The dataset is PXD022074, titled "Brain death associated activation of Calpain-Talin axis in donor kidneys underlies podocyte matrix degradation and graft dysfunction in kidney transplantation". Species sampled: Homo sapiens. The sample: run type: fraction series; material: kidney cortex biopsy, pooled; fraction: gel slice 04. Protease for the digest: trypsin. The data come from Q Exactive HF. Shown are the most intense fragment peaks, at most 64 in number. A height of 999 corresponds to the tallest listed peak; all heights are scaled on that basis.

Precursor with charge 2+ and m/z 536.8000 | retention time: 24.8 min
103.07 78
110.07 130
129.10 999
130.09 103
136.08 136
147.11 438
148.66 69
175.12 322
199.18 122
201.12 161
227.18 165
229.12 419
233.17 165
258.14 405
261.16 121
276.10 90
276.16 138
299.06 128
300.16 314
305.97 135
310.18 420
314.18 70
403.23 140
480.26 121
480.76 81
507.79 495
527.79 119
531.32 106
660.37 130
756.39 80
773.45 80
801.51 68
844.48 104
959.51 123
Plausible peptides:
1. IDALEKAGQK	probable
Chemical formula: C46H81N13O16
Matched intensity: 55%
Cleavages seen: 7 of 9
Taxon: Homo sapiens
Neutral mass: 1071.585 Da
Order taken from the database: A7-Q9
Explained peaks: y1 (147.11); y4 (403.23); y5 (531.32); y6 (660.37); y7 (773.45); y8 (844.48); y9 (959.51); y9^2+ (480.26); b2 (229.12); b3 (300.16); y1-18 (129.10); y1-17 (130.09); y2-17 (258.14); y3-18 (314.18); a2 (201.12)